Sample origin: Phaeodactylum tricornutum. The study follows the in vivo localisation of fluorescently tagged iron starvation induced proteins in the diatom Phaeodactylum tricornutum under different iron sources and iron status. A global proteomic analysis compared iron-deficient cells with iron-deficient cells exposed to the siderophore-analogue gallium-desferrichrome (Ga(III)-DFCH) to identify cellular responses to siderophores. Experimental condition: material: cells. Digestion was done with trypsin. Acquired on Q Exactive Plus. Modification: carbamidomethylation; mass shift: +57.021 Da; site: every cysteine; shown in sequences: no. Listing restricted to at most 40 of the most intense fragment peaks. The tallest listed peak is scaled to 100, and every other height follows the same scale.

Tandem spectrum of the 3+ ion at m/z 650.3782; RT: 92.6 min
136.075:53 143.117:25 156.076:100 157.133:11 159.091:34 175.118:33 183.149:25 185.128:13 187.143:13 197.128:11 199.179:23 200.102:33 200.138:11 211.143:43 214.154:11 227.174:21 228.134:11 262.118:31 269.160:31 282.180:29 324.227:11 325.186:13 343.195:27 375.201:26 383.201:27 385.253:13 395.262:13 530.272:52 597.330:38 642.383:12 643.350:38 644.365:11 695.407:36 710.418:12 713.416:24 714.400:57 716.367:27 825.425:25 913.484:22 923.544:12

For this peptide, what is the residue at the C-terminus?
Histidine (H)

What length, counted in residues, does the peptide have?
18 amino acid residues.

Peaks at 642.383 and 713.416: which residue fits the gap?
Observed difference: 71.033. Matching residue: alanine (A). Residue mass: 71.037.

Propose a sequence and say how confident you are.
LTQLSVAPLLAQAIFNIH, probability 99%

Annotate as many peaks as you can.
156.076 y1
157.133 internal LA-28
183.149 internal PL-28
185.128 internal LA
187.143 a2
197.128 b2-18
199.179 internal LL-28
200.102 internal AQ
200.138 internal NI-28
211.143 internal PL
227.174 internal LL
228.134 internal NI
262.118 internal FN
269.160 y2
282.180 internal APL
324.227 internal PLL
325.186 b3-18
343.195 b3
375.201 internal IFN
383.201 y3
395.262 internal APLL
530.272 y4
642.383 b6
643.350 y5
644.365 prec-18^3+
695.407 b7-18
713.416 b7
714.400 y6
825.425 y7-17
913.484 y8
923.544 b9

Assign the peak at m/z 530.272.
Peak m/z 530.272 -> y4: the last 4 residues (FNIH), charge 1+.

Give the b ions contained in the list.
b3, b6, b7 and b9.

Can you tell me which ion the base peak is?
At m/z 156.076: y1, corresponding to the last residue (H), charge 1+.